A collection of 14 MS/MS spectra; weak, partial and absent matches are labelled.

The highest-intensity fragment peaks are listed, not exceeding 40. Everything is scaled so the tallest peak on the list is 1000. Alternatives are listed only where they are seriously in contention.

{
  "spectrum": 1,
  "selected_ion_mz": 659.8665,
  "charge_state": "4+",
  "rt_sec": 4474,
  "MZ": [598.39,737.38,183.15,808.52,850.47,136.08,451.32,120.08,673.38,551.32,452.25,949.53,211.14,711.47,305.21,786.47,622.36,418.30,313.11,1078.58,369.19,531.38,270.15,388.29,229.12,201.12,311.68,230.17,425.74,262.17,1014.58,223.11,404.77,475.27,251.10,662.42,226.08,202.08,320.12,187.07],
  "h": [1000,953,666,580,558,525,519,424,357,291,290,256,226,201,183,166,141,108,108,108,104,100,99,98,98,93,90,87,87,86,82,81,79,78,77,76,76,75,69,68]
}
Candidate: [TMTpro]-M[Oxidation]VADLVENSYSISVPIFK[TMTpro]
Assignment confidence: firm, 99%
Peaks accounted for: Imm-F 120.08; Imm-Y 136.08; int PI-CO 183.15; int AD 187.07; int SI 201.12; int NS 202.08; int PI 211.14; int SY-CO 223.11; int DL 229.12; int SY 251.10; whole tag 305.21; y4^2+ 404.77; y1 451.32; b1 452.25; b2 551.32; y2 598.39; b3 622.36; b4-CH4SO 673.38; y3 711.47; b4 737.38; b5-CH4SO 786.47; y4 808.52; b5 850.47; b6 949.53; b7-CH4SO 1014.58; b7 1078.58

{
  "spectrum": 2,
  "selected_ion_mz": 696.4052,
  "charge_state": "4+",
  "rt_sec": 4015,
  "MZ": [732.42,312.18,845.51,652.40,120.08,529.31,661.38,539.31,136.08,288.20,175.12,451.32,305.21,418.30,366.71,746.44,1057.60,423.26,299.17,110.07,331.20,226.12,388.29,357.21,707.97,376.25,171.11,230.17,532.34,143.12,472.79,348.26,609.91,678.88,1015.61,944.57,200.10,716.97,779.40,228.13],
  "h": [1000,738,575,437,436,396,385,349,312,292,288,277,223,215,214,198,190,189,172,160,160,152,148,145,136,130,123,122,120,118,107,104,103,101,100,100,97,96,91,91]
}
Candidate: [TMTpro]-INEAIVAVQAIIADPK[TMTpro]TDHR
Assignment confidence: firm, 99%
Peaks accounted for: Imm-H 110.07; int VA-CO 143.12; int VA 171.11; y1 175.12; int QA 200.10; int VQ 228.13; int AVQ 299.17; whole tag 305.21; y2 312.18; b1 418.30; y6^2+ 529.31; b2 532.34; b3 661.38; y9^2+ 678.88; b4 732.42; int DPK[TMTpro]T 746.44; b5 845.51; b6 944.57; b7 1015.61; y6 1057.60

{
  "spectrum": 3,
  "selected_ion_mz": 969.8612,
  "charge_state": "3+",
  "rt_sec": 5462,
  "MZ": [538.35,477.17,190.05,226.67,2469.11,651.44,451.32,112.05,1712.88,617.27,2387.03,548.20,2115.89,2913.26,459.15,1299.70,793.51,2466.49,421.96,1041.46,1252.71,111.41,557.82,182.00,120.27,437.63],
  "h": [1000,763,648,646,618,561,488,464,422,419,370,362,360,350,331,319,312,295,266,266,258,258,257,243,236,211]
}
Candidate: [Acetyl]-M[Oxidation]TDAAVSFAK[TMTpro]DFLAGGVAAAISK[TMTpro]
Assignment confidence: good, 90%
Peaks accounted for: b1 190.05; y1 451.32; b4-H2O 459.15; b4 477.17; y2 538.35; b5 548.20; y3 651.44; y5 793.51

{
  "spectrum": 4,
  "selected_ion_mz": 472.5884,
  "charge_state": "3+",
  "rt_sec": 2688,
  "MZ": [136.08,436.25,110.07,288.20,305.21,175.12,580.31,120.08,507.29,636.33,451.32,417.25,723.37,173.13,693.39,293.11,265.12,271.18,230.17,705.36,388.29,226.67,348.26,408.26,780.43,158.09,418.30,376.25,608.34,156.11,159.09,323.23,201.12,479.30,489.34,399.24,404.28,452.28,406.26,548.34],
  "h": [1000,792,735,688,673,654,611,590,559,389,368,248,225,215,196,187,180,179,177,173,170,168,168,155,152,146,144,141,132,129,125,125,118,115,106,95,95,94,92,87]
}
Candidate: [TMTpro]-MAESLYEIR
Assignment confidence: firm, 99%
Peaks accounted for: Imm-Y 136.08; y1-NH3 158.09; int SL-CO 173.13; y1 175.12; int SL 201.12; int YE-CO 265.12; y2-NH3 271.18; y2 288.20; int YE 293.11; whole tag 305.21; y3-H2O 399.24; a1 408.26; y3 417.25; b1 436.25; a2 479.30; b2 507.29; y4 580.31; a3 608.34; b3 636.33; y5 693.39; b4-H2O 705.36; b4 723.37; y6 780.43

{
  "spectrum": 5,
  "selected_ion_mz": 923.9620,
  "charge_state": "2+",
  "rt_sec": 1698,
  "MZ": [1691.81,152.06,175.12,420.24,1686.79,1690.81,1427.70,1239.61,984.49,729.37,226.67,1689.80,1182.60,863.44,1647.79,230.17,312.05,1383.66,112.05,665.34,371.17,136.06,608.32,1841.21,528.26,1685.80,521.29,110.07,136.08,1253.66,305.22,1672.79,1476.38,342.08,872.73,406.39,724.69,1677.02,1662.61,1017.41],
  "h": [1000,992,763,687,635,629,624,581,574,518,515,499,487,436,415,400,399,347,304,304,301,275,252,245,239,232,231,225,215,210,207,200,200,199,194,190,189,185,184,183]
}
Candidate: [TMTpro]-DTSGPTPGTPSPAMAR
Assignment confidence: good, 90%
Peaks accounted for: y1 175.12; whole tag 305.22; int PAMA 371.17; b1 420.24; b2 521.29; y5-NH3 528.26; b3 608.32; b4 665.34; y7 729.37; b6 863.44; y10 984.49; y12 1182.60; y13 1239.61; y15 1427.70; b15 1672.79

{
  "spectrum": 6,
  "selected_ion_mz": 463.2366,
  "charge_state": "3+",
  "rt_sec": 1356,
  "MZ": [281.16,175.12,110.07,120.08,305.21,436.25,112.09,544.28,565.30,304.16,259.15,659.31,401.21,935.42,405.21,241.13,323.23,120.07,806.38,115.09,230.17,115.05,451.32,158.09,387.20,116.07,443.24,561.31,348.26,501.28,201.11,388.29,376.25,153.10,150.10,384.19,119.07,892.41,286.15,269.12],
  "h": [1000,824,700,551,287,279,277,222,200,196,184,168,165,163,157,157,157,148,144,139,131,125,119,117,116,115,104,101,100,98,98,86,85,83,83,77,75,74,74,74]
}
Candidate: [TMTpro]-MEFDTRER
Assignment confidence: firm, 99%
Peaks accounted for: Imm-R-NH3 112.09; Imm-F 120.08; y1-NH3 158.09; y1 175.12; y4^2+ 281.16; y2-H2O 286.15; y2 304.16; whole tag 305.21; int TRE 387.20; b1 436.25; y3-NH3 443.24; y4-NH3 544.28; y4 561.31; b2 565.30; y5-NH3 659.31; y6-NH3 806.38; y7-NH3 935.42

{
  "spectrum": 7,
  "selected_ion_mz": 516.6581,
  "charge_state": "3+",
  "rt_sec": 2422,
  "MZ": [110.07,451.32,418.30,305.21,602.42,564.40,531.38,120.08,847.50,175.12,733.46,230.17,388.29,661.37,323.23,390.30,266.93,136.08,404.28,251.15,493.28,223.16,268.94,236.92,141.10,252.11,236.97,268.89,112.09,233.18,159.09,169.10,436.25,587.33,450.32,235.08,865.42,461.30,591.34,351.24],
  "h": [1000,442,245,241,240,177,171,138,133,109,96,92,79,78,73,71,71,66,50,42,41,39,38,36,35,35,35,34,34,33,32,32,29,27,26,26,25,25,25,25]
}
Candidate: [TMTpro]-ILAMNHLK[TMTpro]
Assignment confidence: firm, 99%
Peaks accounted for: Imm-H 110.07; int HL-CO 223.16; int HL 251.15; int NH 252.11; whole tag 305.21; y3^2+ 351.24; a1 390.30; b1 418.30; y1 451.32; b2 531.38; y2 564.40; b3 602.42; b4 733.46; b5 847.50

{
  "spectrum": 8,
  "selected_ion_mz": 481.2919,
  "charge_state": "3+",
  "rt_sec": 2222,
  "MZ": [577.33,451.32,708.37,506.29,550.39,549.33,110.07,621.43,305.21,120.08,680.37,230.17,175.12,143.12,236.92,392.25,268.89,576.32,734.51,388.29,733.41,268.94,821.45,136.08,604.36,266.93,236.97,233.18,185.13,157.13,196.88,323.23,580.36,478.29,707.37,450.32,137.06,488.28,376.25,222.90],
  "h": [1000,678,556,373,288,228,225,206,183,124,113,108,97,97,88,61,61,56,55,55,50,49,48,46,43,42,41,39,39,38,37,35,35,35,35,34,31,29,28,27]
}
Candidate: [TMTpro]-SNAMLAVK[TMTpro]
Assignment confidence: firm, 99%
Peaks accounted for: int LA-CO 157.13; int LA 185.13; whole tag 305.21; b1 392.25; y1 451.32; a2 478.29; b2-H2O 488.28; b2 506.29; a3 549.33; y2 550.39; b3 577.33; y3 621.43; a4 680.37; b4 708.37; y4 734.51; b5 821.45

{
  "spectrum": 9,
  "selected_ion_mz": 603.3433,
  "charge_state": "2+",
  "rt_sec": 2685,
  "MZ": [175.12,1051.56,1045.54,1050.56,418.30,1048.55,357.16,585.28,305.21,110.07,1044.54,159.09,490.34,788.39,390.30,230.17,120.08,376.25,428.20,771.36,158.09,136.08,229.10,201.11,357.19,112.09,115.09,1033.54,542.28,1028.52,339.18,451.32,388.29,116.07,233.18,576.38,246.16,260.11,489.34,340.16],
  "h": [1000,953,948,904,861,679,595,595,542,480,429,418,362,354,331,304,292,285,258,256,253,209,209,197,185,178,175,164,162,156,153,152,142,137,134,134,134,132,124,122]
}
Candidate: [TMTpro]-LWPMQAR
Assignment confidence: good, 90%
Peaks accounted for: Imm-R-NH3 112.09; y1-NH3 158.09; Imm-W 159.09; y1 175.12; y2 246.16; whole tag 305.21; int PMQ 357.16; y3-NH3 357.19; a1 390.30; b1 418.30; int PMQA 428.20; a2 576.38; y5-NH3 585.28; y6-NH3 771.36; y6 788.39

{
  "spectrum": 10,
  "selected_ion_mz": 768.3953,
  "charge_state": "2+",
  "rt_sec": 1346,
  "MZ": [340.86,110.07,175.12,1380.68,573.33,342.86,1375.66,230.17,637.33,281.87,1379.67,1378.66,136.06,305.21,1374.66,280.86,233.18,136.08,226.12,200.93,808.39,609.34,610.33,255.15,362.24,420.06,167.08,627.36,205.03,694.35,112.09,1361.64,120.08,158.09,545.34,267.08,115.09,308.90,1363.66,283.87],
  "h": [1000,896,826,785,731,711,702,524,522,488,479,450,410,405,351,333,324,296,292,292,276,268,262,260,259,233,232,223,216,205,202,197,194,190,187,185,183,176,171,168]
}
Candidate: [TMTpro]-GMSNNTPQLNR
Assignment confidence: good, 90%
Peaks accounted for: Imm-R-NH3 112.09; y1-NH3 158.09; y1 175.12; whole tag 305.21; b1 362.24; y5-NH3 610.33; y5 627.36; b4 694.35; b5 808.39

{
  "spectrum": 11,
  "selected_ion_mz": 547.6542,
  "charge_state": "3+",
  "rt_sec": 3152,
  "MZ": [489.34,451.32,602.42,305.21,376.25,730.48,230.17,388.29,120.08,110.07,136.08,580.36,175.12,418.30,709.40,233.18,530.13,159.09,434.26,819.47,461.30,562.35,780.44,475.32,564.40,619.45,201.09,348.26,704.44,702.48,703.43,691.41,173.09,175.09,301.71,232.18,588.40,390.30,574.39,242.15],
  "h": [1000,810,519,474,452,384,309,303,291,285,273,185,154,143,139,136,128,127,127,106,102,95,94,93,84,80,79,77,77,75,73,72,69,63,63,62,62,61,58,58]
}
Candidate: [TMTpro]-ALLQMAEEK[TMTpro]
Assignment confidence: firm, 99%
Peaks accounted for: int AE-CO 173.09; int AE 201.09; int LQ 242.15; whole tag 305.21; a1 348.26; b1 376.25; y1 451.32; b2 489.34; y2-H2O 562.35; y2 580.36; b3 602.42; a4 702.48; y3 709.40; b4 730.48; y4 780.44

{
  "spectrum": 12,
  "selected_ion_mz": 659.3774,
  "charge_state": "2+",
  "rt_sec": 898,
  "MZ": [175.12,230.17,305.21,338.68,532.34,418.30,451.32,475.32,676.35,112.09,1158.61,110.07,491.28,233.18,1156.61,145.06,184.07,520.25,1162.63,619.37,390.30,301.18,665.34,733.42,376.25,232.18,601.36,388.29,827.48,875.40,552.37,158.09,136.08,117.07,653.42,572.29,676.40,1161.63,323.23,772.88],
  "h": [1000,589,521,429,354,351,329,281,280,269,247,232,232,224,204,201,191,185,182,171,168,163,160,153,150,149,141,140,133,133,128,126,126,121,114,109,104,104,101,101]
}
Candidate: [TMTpro]-ADSSTTK[TMTpro]
Assignment confidence: good, 90%
Peaks accounted for: whole tag 305.21; b1 376.25; y1 451.32; b2 491.28; y2 552.37; y3 653.42; b4 665.34; y5 827.48

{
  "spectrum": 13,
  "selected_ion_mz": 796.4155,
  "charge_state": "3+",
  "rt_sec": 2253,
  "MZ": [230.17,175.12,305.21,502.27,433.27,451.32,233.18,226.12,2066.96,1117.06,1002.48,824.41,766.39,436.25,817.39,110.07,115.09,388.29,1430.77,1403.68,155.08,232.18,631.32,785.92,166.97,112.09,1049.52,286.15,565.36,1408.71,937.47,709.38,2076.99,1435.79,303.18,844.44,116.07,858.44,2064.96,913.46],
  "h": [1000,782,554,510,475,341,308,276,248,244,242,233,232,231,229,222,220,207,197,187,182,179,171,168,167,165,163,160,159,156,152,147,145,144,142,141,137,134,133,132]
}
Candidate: [TMTpro]-QFEDEK[TMTpro]ANWEAQQR
Assignment confidence: firm, 99%
Peaks accounted for: Imm-R-NH3 112.09; y1 175.12; y2-NH3 286.15; y2 303.18; whole tag 305.21; b1 433.27; y4 502.27; y5 631.32; b3 709.38; b8^2+ 785.92; y6 817.39; b4 824.41; y8 1002.48

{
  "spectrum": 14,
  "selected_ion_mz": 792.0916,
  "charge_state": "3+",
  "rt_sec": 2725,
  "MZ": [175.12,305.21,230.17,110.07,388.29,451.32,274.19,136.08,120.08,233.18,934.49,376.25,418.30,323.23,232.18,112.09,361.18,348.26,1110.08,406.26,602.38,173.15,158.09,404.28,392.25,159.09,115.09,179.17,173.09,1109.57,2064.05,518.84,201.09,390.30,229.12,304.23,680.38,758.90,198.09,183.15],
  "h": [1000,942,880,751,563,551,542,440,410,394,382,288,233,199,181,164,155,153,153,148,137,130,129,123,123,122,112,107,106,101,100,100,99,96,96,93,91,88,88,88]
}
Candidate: [TMTpro]-AWMAEK[TMTpro]DANSVTSSLR
Assignment confidence: tentative, 60%
Runners-up: anything else - tentative, 40%
Peaks accounted for: Imm-R-NH3 112.09; y1-NH3 158.09; Imm-W 159.09; y1 175.12; whole tag 305.21; a1 348.26; b1 376.25; y9 934.49

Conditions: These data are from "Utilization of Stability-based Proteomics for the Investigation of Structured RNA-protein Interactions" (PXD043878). Sampled organism(s): Homo sapiens. The sample: strain: LNCaP; material: nuclear lysate. Digestion: trypsin. Measured on Orbitrap Exploris 480 (HCD).